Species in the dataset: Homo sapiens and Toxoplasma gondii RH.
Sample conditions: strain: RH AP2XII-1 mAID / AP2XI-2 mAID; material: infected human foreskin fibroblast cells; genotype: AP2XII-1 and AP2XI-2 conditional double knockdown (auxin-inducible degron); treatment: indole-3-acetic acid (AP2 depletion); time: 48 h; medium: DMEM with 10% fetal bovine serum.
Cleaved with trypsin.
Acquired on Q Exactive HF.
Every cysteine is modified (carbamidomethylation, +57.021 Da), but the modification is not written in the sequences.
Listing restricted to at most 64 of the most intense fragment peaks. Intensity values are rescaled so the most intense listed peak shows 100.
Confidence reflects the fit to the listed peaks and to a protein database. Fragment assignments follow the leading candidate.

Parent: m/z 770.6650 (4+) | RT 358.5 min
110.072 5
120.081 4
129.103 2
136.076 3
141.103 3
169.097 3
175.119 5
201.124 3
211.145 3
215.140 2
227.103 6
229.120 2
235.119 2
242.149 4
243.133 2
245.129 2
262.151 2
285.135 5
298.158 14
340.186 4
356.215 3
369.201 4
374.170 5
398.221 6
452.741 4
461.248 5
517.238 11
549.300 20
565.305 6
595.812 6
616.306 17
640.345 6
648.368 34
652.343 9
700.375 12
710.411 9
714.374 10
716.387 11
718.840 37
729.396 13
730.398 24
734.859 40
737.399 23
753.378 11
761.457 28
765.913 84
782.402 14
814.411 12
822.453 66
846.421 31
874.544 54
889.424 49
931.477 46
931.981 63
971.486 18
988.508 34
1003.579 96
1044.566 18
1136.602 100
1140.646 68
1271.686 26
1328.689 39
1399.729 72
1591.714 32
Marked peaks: 175.119: y1; 262.151: y2; 549.300: y5; 648.368: y6; 761.457: y7; 874.544: y8; 1003.579: y9; 1140.646: y10; 1271.686: y11; 1328.689: y12; 1399.729: y13; 700.375: y13 2+; 846.421: y15 2+; 931.477: y17 2+; 1044.566: y19 2+; 1136.602: y21 2+; 169.097: b2; 245.129: y2-NH3; 141.103: a2; 201.124: internal-SL; 215.140: internal-EI-CO; 227.103: internal-PE; 235.119: internal-HP; 243.133: internal-EI; 285.135: internal-FH; 340.186: internal-PEI; 398.221: internal-LFH; 737.399: internal-PEILFH; 110.072: immonium H; 120.081: immonium F; 136.076: immonium Y; 931.981: y17 2+ isotope
Sequence: APEILFHPSLIGLEYAGMHELLVTSVSR - 0.99
PTMs: none
Monoisotopic mass: 3078.6212 Da
Precursor error: +3.1 ppm
Share of listed intensity explained: 58%
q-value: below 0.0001
Source protein: Actin, putative (BN1205_003160, B9PQT4)
Order taken from the database: A1-P2, E3-H7, P8-S9, G12-L13, E14-Y15, T24-V26